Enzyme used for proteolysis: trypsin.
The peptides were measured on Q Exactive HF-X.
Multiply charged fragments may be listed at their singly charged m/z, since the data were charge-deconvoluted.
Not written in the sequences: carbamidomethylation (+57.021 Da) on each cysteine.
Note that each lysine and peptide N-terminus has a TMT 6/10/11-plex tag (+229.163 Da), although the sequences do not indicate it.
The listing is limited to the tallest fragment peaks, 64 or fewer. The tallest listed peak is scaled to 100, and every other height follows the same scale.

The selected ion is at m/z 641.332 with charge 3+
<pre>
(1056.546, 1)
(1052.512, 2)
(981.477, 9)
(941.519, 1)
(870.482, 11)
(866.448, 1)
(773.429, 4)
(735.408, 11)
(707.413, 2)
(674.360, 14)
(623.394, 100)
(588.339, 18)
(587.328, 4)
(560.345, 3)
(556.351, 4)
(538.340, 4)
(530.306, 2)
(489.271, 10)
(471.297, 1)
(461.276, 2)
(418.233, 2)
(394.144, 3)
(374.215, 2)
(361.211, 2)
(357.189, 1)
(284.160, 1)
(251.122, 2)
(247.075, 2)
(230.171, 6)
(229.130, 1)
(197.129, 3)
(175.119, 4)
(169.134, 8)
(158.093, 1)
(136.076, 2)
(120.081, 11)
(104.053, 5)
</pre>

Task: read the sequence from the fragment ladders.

Precursor neutral mass is 1920.974 Da (m/z 641.332, charge state 3+).

The y ladder begins at 19.018 (water plus a proton) and is read from the C-terminus:
y1 175.119: +156.101 = R
y 374.215: +199.096 = a gap that fits A + Q (order open)
y 530.306: +156.091 = a gap that fits R, or G + V (order open)
y 587.328: +57.022 = G
y 674.360: +87.032 = S
y 773.429: +99.069 = V
y 870.482: +97.053 = P
y 941.519: +71.037 = A
y 1056.546: +115.027 = D
From the final y ion to the whole peptide (MH+): 865.44 = an unassigned stretch

We read the b series from the N-terminus, starting from a proton (1.007):
b1 361.211: +360.204 = M with the terminal +229.16
b2 418.233: +57.022 = G
b3 489.271: +71.038 = A
b4 588.339: +99.068 = V
b5 735.408: +147.069 = F
b6 866.448: +131.040 = M
b7 981.477: +115.029 = D
b8 1052.512: +71.035 = A

These steps get as far as MGAVFMDAPVSG<156.091><199.096>R, leaving the gaps open.

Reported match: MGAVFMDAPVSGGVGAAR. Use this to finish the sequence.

156.091 = GV (calculated 156.090)
199.096 = GAA (calculated 199.096)
The peptide's calculated mass is 1920.975 Da.

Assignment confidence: 99%
Assigned peaks: 588.339 b4 | 674.360 y8 | 870.482 y10 | 735.408 b5 | 120.081 imm(F) | 489.271 b3 | 981.477 b7 | 169.134 internal PV-CO | 230.171 tag ion | 104.053 imm(M) | 587.328 y7 | 773.429 y9 | 175.119 y1 | 560.345 a4 | 394.144 internal FMD | 197.129 internal PV | 247.075 internal MD | 1052.512 b8 | 461.276 a3 | 418.233 b2 | 374.215 y4 | 707.413 a5 | 361.211 b1 | 530.306 y6 | 284.160 internal PVS | 1056.546 y12 | 941.519 y11 | 158.093 y1-NH3 | 357.189 y4-NH3 | 229.130 y2-NH3 | 866.448 b6